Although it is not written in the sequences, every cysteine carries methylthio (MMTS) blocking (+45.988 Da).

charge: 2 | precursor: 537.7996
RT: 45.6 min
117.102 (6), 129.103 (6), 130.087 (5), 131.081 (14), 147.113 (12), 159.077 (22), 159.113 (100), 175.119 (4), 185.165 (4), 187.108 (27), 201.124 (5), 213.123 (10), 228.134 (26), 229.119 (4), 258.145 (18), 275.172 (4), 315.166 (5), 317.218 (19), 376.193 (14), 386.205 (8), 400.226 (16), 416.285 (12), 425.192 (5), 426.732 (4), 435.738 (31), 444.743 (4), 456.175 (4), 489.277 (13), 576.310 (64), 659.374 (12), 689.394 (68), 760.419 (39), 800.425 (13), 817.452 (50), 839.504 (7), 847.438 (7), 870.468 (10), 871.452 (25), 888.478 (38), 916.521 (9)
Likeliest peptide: SAVQLSLSNR
Probability correct: 0.99
Other possibilities: none in contention
Chemical formula: C44H79N15O16 | Precursor mass error: +1.6 ppm | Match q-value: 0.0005 | Protein match: Prostaglandin E synthase 2 (Ptges2, D4AE56) | Neutral mass: 1073.585 Da
Marked peaks:
y1 175.12
y3 376.19
y4 489.28
y5 576.31
y6 689.39
y7 817.45
y8 916.52
b2 159.08
b3 258.15
b4 386.21
y7-NH3 800.43
y7-H2O 2+ 400.23
a2 131.08
LS internal 201.12
VQ internal 228.13
LSN internal 315.17

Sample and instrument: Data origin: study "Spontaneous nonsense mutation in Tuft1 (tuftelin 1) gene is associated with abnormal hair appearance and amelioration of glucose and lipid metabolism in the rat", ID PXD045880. The sample is from Rattus norvegicus. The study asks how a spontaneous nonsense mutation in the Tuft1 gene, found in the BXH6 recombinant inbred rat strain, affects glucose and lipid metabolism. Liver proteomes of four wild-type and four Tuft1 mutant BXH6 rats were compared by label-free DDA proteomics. The digesting enzyme was trypsin. How were the spectra acquired? On Orbitrap Exploris 480, using HCD.